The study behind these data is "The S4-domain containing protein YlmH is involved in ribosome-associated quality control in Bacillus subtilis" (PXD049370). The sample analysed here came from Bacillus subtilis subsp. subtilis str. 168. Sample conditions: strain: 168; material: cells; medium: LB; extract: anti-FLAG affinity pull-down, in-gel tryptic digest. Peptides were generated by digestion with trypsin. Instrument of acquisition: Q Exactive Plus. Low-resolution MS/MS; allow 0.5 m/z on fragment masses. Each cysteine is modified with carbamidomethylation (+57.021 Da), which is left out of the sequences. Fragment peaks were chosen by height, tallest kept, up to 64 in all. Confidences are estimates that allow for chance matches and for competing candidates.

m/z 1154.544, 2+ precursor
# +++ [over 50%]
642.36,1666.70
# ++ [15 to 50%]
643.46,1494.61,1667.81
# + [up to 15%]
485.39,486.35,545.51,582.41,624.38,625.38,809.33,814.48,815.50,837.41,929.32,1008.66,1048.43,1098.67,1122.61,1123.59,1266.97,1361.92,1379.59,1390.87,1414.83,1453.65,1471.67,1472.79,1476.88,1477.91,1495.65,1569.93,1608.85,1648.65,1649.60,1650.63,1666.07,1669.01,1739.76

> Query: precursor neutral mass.
That works out to 2307.073 Da: (m/z − 1.00728) × 2.

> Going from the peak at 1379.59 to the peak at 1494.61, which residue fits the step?
Observed difference: 115.02. Matching residue: aspartate (D). Residue mass: 115.03.

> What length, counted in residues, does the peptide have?
22 amino acid residues.

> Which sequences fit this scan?
NVLIEMHGNNGSIDGDPPAAMR
Conf.: 99%

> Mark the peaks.
y6+ = 642.36 | y8+ = 814.48 | y15+ = 1471.67 | y16+ = 1608.85 | b7+ = 837.41 | b13+ = 1379.59 | b14+ = 1494.61 | b16+ = 1666.70 | y6-H2O+ = 624.38 | b16-H2O+ = 1648.65 | b16-NH3+ = 1649.60 | y6+ 13C = 643.46 | y8+ 13C = 815.50 | y15+ 13C = 1472.79 | b14+ 13C = 1495.65 | b16-NH3+ 13C = 1650.63 | b16+ 13C = 1667.81

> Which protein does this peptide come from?
DNA topoisomerase 4 subunit A (parC, Q45066), residues 99 to 120.

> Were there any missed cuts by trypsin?
Missed sites: 0.